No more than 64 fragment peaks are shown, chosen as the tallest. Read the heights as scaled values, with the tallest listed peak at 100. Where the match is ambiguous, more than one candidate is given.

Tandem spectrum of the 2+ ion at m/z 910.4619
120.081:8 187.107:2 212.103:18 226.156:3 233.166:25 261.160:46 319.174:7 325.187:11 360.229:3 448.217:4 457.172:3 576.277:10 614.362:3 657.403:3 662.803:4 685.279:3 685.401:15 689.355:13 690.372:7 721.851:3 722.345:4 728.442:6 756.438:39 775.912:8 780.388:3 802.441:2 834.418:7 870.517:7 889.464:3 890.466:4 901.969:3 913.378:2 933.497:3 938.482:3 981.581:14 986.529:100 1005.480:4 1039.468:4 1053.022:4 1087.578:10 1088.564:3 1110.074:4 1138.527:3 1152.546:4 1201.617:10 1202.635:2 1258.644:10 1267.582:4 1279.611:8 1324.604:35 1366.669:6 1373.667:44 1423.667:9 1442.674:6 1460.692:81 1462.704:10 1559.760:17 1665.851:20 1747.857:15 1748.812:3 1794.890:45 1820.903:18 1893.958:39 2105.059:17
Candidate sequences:
* FLVSN[+0.9840]GNTPSILQEGSR, probability 99%
Elemental formula: C78H126N22O28
Monoisotopic mass: 1818.9112 Da
Share of listed intensity explained: 49%
Backbone bonds with an ion: 12 of 16
Species: Trichoplusia ni
Measured neutral mass: 1818.909 Da
Order not fixed by the main ion series: F1-L2, P9-S10, G15-R17
What each peak is: 319.174 -> y3, 448.217 -> y4, 576.277 -> y5, 689.355 -> y6, 802.441 -> y7, 986.529 -> y9, 1087.578 -> y10, 1201.617 -> y11, 1258.644 -> y12, 1373.667 -> y13, 1460.692 -> y14, 1559.760 -> y15, 780.388 -> y15++, 261.160 -> b2, 360.229 -> b3, 1442.674 -> y14-H2O, 721.851 -> y14-H2O++, 722.345 -> y14-NH3++, 233.166 -> a2, 187.107 -> internal VS, 120.081 -> immonium F

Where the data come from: The study's record names Spodoptera frugiperda and Trichoplusia ni. For digestion, trypsin was used. Multiply charged fragments may be listed at their singly charged m/z, since the data were charge-deconvoluted.